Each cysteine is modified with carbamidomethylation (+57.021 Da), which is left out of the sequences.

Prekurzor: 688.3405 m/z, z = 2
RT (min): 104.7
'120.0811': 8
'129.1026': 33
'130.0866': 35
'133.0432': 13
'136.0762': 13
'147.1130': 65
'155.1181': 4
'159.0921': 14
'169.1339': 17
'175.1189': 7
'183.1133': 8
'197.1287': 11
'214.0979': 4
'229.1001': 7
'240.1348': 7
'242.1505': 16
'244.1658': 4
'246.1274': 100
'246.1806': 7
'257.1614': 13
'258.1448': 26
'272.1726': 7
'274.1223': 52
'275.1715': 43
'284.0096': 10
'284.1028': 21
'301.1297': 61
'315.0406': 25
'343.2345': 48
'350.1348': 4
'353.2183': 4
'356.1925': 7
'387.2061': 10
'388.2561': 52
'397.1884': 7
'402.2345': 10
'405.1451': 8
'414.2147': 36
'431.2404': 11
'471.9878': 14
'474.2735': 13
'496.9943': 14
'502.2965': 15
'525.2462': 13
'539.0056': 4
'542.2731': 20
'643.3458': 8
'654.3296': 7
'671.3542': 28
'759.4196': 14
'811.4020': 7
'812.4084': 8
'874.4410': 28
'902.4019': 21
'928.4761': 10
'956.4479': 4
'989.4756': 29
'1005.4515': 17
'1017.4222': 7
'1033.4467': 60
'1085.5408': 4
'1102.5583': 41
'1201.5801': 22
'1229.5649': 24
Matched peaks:
ion	m/z
y1-H2O	129.10
y1-NH3	130.09
a1	133.04
y1	147.11
PV-CO internal	169.13
PV internal	197.13
MP internal	229.10
a2	246.13
y2	246.18
b2	274.12
y3	343.23
b3	387.21
y4	474.27
y6	759.42
y7	874.44
b7	902.40
y8	989.48
a8	1005.45
b8	1033.45
y9-NH3	1085.54
y9	1102.56
b10	1229.56
Best candidate: CLIDDREMPVK
Probability correct: 99%
Close rivals: nothing close
Modified residues: only the fixed ones | Calculated monoisotopic mass: 1374.6636 Da | Mass error: +2.1 ppm | Share of listed intensity explained: 52% | Bonds covered: 8 of 10 | Observed mass: 1374.666 Da

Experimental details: The sample analysed here came from Homo sapiens. Sample conditions: strain: HEK293T; material: cells; method: Q Exactive, data-dependent MS/MS. Digested with trypsin. Fragmentation mode: HCD.